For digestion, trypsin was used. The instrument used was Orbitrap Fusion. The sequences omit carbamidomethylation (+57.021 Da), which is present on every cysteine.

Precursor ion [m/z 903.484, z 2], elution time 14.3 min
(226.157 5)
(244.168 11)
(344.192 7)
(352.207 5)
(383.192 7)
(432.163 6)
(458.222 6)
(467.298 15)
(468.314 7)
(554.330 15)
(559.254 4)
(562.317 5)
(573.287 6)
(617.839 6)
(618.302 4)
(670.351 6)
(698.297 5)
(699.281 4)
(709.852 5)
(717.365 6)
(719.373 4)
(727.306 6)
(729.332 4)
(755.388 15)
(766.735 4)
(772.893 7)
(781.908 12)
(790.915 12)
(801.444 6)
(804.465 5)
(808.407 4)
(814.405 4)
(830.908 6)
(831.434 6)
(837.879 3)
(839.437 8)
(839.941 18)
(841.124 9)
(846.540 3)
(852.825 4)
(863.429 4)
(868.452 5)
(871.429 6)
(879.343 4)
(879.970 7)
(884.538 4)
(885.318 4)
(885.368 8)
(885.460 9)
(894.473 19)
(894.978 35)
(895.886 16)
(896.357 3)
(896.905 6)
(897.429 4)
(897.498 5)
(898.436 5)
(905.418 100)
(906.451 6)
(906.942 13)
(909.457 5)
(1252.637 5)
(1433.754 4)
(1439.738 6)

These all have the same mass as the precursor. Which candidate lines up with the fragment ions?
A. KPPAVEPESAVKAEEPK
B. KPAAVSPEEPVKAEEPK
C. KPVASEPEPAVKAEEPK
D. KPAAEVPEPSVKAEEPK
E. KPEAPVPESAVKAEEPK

B (KPAAVSPEEPVKAEEPK).

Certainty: secure
Interpreted peaks: 894.98: precursor-NH3++, 894.47: precursor-H2O++, 755.39: y14++, 467.30: b5+, 554.33: b6+, 781.91: b15++, 790.92: y15++, 244.17: y2+, 839.44: y16++, 772.89: b15-H2O++, 573.29: y5+, 830.91: y16-NH3++, 458.22: internal-KAEE, 670.35: y12++, 897.50: y8+, 909.46: b9+, 226.16: b2+, 1252.64: y11+, 618.30: y11-NH3++, 1433.75: b14+